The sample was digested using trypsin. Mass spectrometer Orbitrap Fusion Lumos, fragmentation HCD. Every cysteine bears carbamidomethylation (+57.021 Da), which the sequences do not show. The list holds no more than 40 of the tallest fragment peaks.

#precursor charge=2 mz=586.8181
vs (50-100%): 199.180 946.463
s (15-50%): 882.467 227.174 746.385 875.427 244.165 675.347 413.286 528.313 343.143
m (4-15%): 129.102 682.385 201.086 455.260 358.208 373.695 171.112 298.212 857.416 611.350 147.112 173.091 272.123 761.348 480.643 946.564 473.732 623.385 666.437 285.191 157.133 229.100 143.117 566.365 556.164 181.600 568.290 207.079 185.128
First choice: unidentified
Neutral mass: 1171.622 Da